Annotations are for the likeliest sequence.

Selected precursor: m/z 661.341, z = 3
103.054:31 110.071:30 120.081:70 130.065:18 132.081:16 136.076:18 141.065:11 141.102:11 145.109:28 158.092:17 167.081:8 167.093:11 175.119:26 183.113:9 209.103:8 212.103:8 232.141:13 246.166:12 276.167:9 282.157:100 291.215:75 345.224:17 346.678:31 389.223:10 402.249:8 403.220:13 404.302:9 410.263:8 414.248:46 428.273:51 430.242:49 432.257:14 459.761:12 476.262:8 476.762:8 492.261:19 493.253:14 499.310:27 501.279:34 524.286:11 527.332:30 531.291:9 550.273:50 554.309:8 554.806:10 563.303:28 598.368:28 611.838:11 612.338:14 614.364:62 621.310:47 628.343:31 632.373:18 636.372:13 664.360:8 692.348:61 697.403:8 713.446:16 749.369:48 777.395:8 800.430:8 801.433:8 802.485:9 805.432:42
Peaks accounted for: [(282.157, "b3(2+)"), (120.081, "immonium F"), (692.348, "b4"), (805.432, "b5"), (346.678, "b4(2+)"), (145.109, "whole tag"), (598.368, "y6-64"), (563.303, "b3"), (175.119, "y1"), (492.261, "y4"), (345.224, "y3"), (158.092, "y1-17"), (403.220, "b5(2+)"), (459.761, "b6(2+)"), (524.286, "b7(2+)"), (777.395, "y7"), (800.430, "y8-64")]
Rank 1: (+144.10)-RFDEILEASDGIM(+15.99)VAR
ID confidence: 99%
Formula: C82[13C]3H140N23[15N]O28S; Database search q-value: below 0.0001; Source protein: Pyruvate kinase PKM (PKM, P14618); Position in protein: 279-294; Organism: Homo sapiens; Precursor neutral mass: 1981.001 Da; Order not shown by the fragments: R1-D3, A8-S9, D10-I12, V14-A15

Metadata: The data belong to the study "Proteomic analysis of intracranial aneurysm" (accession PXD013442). Organism(s): Homo sapiens. The sample was digested using trypsin. Setup: LTQ Orbitrap, HCD.